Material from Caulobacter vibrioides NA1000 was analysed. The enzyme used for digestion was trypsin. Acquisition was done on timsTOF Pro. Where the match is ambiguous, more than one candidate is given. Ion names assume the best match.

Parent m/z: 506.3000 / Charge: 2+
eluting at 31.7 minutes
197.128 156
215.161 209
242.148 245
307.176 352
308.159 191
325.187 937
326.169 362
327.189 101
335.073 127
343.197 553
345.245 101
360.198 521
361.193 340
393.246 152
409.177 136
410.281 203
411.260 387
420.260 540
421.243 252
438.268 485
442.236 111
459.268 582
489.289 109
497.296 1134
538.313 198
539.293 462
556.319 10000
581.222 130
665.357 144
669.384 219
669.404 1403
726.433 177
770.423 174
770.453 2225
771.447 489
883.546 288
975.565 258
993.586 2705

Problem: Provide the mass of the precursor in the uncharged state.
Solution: 1010.585 Da. Working: subtract the proton mass 1.00728 from the m/z, then multiply by 2.

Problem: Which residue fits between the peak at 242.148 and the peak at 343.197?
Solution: The gap is 101.049, which matches threonine (T), residue mass 101.048.

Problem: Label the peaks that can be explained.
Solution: 360.20 (y4), 459.27 (y5 +V), 556.32 (y6 +P), 669.40 (y7 +I), 770.45 (y8 +T), 883.55 (y9 +I), 242.15 (b2 +QI), 343.20 (b3 +T), 442.24 (y5-NH3), 539.29 (y6-NH3), 325.19 (b3-H2O), 326.17 (b3-NH3), 438.27 (b4-H2O), 497.30 (parent-H2O(2+)), 197.13 (int PV), 411.26 (int TIPV)

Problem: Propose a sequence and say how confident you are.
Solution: QITIPVAGGR
Conf.: 99%

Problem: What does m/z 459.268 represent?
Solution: The signal at m/z 459.268 corresponds to y5, namely the last 5 residues (VAGGR), charge 1+.